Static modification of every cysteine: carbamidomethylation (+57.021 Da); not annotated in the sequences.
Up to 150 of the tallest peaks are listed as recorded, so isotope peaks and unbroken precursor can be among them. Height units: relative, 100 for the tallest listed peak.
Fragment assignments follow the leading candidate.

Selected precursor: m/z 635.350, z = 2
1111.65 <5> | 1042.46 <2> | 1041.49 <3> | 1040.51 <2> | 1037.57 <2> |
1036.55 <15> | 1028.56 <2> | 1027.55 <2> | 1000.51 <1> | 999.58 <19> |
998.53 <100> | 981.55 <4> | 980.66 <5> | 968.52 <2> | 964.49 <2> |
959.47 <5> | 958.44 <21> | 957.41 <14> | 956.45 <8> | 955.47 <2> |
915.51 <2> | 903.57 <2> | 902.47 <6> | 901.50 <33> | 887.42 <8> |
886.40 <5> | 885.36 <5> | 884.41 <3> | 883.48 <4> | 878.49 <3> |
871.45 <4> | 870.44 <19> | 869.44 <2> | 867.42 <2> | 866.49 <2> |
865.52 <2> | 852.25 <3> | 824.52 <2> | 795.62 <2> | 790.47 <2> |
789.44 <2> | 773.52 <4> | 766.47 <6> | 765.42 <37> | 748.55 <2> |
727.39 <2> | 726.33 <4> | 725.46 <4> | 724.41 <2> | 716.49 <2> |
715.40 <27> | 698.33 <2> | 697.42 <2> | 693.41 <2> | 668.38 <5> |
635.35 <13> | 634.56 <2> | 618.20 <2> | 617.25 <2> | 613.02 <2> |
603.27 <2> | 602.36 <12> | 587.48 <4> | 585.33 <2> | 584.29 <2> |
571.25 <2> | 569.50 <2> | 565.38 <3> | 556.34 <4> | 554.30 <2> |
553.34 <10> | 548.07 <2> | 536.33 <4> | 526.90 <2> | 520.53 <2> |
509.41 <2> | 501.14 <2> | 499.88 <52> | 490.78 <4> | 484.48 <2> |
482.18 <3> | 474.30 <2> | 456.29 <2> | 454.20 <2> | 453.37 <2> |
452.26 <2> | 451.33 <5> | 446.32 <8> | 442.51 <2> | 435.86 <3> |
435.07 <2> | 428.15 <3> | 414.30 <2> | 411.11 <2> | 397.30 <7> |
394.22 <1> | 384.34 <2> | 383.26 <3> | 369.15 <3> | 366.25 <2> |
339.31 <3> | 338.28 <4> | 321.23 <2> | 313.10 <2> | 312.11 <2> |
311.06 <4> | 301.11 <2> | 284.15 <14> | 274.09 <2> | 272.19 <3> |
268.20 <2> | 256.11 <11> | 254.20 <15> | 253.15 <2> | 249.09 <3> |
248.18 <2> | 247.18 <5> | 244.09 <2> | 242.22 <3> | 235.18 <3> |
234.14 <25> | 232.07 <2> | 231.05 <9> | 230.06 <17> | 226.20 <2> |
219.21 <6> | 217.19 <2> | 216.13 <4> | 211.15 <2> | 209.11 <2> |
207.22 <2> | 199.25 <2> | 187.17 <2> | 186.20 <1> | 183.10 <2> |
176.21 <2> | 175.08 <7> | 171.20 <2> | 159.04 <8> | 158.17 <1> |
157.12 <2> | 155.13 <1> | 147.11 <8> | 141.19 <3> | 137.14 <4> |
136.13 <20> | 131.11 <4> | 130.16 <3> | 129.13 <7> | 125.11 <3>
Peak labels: 147.11 [y1 +K] | 234.14 [y2 +S] | 446.32 [y4 +PD] | 602.36 [y5 +R] | 715.40 [y6 +L] | 901.50 [y7 +W] | 998.53 [y8 +P] | 499.88 [y8²⁺] | 1111.65 [y9 +L] | 272.19 [b3 +GTL] | 369.15 [b4 +P] | 668.38 [b6 +WL] | 824.52 [b7 +R] | 1036.55 [b9 +PD] | 129.13 [y1-H2O] | 216.13 [y2-H2O] | 585.33 [y5-NH3] | 697.42 [y6-H2O] | 883.48 [y7-H2O] | 254.20 [b3-H2O] | 131.11 [a2] | 244.09 [a3] | 603.27 [y5 13C] | 716.49 [y6 13C] | 902.47 [y7 13C] | 999.58 [y8 13C] | 1037.57 [b9 13C]
Ranked matches:
* GTLPWLRPDSK (near certain, 99%)
Modifications: none; Chemical formula: C58H92N16O16; Share of listed intensity explained: 43%; Bond coverage: 8 of 10; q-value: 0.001; Source protein: S-adenosylmethionine synthase isoform type-2 (MAT2A, P31153); Position in protein: 171-181; Protein's organism: Homo sapiens; Specificity: one end was not made by the enzyme; Order not shown by the fragments: G1-T2, P8-D9

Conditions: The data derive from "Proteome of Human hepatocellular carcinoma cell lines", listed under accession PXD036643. Sampled organism(s): Homo sapiens. Sample details: run type: fraction series; strain: HCCLM3; material: cultured cells; health: hepatocellular carcinoma; medium: DMEM with 10% fetal bovine serum; extract: whole-cell lysate tryptic peptides, high-pH reversed-phase fractionated; fraction: 6. Peptides were produced with trypsin as the protease. The instrument in this experiment was Q Exactive HF; ions were fragmented by HCD. Low-resolution MS/MS; allow 0.5 m/z on fragment masses.